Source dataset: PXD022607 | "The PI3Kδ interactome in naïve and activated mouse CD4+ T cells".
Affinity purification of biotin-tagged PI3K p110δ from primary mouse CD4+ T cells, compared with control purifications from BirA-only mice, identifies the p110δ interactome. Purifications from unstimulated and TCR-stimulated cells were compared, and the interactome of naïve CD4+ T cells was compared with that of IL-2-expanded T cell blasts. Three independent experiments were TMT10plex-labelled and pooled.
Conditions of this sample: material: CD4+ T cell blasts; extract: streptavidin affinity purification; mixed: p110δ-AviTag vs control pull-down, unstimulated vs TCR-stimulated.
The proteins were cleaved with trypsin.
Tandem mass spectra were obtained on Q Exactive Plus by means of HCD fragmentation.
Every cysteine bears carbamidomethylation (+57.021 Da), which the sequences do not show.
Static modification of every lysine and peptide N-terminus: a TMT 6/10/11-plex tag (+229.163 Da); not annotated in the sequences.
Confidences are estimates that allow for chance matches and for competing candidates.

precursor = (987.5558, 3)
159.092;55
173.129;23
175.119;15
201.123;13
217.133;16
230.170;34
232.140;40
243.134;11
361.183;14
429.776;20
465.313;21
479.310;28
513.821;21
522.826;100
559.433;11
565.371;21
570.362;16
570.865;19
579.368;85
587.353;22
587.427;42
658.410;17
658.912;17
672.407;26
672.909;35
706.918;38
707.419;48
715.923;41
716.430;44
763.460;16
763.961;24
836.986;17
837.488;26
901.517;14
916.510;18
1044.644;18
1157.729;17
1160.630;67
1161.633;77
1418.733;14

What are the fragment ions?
[(159.092, "W immonium"), (173.129, "internal SL-CO"), (175.119, "y1+"), (201.123, "internal SL"), (230.170, "tag ion"), (232.140, "y2+"), (243.134, "internal LE"), (361.183, "y3+"), (429.776, "b4++"), (479.310, "b5++"), (513.821, "b6-H2O++"), (522.826, "b6++"), (559.433, "a1+"), (570.362, "b7-H2O++"), (570.865, "b7-H2O++ isotope"), (579.368, "b7++"), (587.353, "y5+"), (587.427, "b1+"), (672.407, "b8++"), (672.909, "b8++ isotope"), (706.918, "b9-H2O++"), (707.419, "b9-H2O++ isotope"), (715.923, "b9++"), (716.430, "b9++ isotope"), (763.460, "b10-H2O++"), (763.961, "b10-H2O++ isotope"), (836.986, "b11++"), (837.488, "b11++ isotope"), (916.510, "y8+"), (1044.644, "b6+"), (1157.729, "b7+"), (1160.630, "y10+"), (1161.633, "y10+ isotope")]

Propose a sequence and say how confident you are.
KPSSVSLWSLEQPFSIELIEGR
Assignment confidence: high, 99%

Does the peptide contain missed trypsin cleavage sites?
No missed cleavages.

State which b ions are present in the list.
b1, b4, b5, b6, b7, b8, b9 and b11.

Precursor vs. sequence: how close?
Against the calculated m/z of 987.5548, the error is +1.1 ppm.

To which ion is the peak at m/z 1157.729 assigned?
The ion observed at m/z 1157.729 is b7+. It represents the first 7 residues (KPSSVSL), charge 1+.